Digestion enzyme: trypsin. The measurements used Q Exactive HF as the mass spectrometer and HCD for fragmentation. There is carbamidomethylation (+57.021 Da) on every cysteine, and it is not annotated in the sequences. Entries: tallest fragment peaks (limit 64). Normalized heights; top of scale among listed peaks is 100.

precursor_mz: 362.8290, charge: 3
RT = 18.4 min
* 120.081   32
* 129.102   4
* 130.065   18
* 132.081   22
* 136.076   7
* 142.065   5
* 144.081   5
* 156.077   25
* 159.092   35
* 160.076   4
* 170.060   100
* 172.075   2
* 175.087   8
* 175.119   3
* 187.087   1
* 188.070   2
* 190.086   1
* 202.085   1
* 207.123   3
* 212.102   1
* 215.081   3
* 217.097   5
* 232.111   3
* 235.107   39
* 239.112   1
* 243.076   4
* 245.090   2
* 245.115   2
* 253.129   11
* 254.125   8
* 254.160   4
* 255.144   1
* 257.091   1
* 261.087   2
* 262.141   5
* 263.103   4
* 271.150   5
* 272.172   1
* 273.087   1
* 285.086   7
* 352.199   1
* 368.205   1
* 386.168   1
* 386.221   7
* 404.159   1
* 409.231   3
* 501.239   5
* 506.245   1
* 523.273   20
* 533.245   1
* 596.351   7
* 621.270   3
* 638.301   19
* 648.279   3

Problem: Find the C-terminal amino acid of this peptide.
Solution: That is histidine (H).

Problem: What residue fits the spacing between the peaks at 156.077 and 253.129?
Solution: Between the peaks lies a gap of 97.052, matching proline (P), for which the residue mass is 97.053.

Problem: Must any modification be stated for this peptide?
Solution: The answer is no.

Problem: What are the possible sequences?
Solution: WDFDNRPH (99%)

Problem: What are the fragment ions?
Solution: immonium F 120.08, y1 156.08, immonium W 159.09, y2 253.13, y4²⁺ 262.14, internal-NRP 368.21, y3 409.23, y4-NH3 506.25, y4 523.27, internal-FDNR 533.25, y5-NH3 621.27, y5 638.30

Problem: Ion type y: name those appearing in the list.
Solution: y1, y2, y3, y4 and y5.